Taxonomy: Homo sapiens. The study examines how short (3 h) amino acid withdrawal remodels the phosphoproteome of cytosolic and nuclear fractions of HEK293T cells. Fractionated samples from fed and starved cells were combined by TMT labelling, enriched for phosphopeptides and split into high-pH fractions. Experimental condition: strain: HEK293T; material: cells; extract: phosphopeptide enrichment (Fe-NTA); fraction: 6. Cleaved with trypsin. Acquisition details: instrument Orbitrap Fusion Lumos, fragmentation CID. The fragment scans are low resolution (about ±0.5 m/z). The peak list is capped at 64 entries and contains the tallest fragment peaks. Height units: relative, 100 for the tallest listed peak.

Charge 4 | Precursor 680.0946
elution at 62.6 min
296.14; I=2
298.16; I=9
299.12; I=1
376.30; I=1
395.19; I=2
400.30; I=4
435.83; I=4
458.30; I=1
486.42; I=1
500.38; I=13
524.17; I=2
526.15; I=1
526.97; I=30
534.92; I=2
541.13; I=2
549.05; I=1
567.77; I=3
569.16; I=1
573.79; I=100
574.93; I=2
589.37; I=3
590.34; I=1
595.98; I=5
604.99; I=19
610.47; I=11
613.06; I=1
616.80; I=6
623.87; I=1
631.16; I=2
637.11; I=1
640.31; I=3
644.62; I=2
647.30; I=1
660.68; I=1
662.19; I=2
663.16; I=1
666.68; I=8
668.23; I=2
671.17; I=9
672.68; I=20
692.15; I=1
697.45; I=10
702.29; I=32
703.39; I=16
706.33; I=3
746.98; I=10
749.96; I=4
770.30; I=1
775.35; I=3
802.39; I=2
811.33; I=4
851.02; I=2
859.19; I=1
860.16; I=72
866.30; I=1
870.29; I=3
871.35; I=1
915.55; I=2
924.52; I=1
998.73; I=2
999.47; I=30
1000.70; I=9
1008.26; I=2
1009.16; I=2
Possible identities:
  [TMT6plex]-NTSGLPAEPESVSS[Phospho]PPTLHMK[TMT6plex]: highly likely, 95%
Modifications: a TMT 6/10/11-plex tag on the N-terminus, phosphorylation on S14 and a TMT 6/10/11-plex tag on K21 | Theoretical neutral mass: 2716.3549 Da | Precursor mass error: -2.1 ppm | Taxon: Homo sapiens | Measured neutral mass: 2716.349 Da
Fragment annotation:
400.30,b6^2
500.38,b8^2
526.97,y7^2
573.79,y13^3
589.37,b4
590.34,b4 iso1
610.47,y8^2
616.80,y14^3
666.68,y16-18^3
672.68,y16^3
697.45,b12-18^2
702.29,b5
706.33,b12^2
746.98,y11^2
749.96,b13^2
860.16,y13^2
870.29,b7
871.35,b7 iso1
999.47,b8